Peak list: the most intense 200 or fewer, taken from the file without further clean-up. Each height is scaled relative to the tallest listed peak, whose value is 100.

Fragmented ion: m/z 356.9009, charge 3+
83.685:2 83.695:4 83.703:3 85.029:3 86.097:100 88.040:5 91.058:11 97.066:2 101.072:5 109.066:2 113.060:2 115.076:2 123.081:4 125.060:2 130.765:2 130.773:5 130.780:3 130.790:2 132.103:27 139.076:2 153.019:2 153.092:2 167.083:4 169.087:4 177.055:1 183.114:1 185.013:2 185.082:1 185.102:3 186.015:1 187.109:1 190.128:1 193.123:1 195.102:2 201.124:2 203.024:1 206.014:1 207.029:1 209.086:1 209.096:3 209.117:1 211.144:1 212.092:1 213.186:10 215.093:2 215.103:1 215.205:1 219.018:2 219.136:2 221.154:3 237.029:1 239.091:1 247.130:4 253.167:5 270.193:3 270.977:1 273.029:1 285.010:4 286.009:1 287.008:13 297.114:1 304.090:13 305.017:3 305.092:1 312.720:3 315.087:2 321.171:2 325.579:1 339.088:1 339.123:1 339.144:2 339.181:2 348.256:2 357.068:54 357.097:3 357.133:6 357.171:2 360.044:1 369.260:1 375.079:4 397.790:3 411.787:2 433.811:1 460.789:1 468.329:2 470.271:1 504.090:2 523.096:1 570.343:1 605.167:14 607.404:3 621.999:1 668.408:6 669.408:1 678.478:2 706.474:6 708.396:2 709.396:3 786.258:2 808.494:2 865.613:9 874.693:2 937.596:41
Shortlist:
1. LRVVRVVDL	99%
Chemical formula: C48H89N15O12
Calculated monoisotopic mass: 1067.6815 Da
Mass error: -0.6 ppm
Share of listed intensity explained: 42%
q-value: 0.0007
From protein: F-box only protein 38 (FBXO38, Q6PIJ6)
Organism: Homo sapiens
Precursor neutral mass: 1067.681 Da
Peak identities: 86.097 -> immonium L/I, 88.040 -> immonium D, 132.103 -> y1, 187.109 -> internal VD-CO, 215.103 -> internal VD, 247.130 -> y2, 253.167 -> b2-NH3, 270.193 -> b2, 312.720 -> b5^2+, 369.260 -> b3, 411.787 -> b7^2+, 460.789 -> b8-NH3^2+, 468.329 -> b4, 470.271 -> internal RVVD, 607.404 -> b5-NH3, 706.474 -> b6-NH3, 937.596 -> b8

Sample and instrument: The sample analysed here came from Homo sapiens. Recorded for this sample: material: leukemic blasts; clinical group: acute myeloid leukemia; extract: MHC class I peptides. Data were acquired on peptides that had not been treated with a protease. Acquisition instrument: Q Exactive HF.